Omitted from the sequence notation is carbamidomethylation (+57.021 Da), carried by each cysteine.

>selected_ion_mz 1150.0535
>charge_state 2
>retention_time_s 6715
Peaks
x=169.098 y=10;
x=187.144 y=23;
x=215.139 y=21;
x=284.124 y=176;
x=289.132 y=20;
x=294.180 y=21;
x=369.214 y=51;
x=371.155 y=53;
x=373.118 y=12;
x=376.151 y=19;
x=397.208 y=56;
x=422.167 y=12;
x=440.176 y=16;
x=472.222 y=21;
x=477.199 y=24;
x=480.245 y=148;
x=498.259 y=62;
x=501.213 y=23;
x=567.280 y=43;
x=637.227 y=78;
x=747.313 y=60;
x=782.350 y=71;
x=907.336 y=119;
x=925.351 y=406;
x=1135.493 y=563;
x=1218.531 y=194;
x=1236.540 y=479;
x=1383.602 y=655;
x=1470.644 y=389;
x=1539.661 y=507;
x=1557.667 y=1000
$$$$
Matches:
  KCPDYTCPITFSSPADITIL (0.90)
Formula: C102H159N23O33S2 | Matched intensity: 93% | Backbone bonds with an ion: 8 of 19 | Species: Homo sapiens | Specificity: one end was not made by the enzyme
Ion assignments: internal PA (169.098), internal IT-CO (187.144), internal IT (215.139), internal PAD (284.124), b2 (289.132), internal SPAD (371.155), internal CPD (373.118), internal PDY (376.151), internal PADI (397.208), internal TCPI (472.222), internal PDYT (477.199), internal PADIT (498.259), b4 (501.213), internal PDYTC (637.227), b6-H2O (747.313), b7-H2O (907.336), b7 (925.351), b9 (1135.493), b10-H2O (1218.531), b10 (1236.540), b11 (1383.602), b12 (1470.644), b13-H2O (1539.661), b13 (1557.667)

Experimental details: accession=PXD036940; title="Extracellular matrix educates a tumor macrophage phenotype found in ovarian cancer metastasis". This sample is of Homo sapiens origin. The sample: clinical group: ovarian cancer metastasis; extract: ECM enrichment, urea solubilization, trypsin digest. Protease: trypsin. The instrument used was Q Exactive.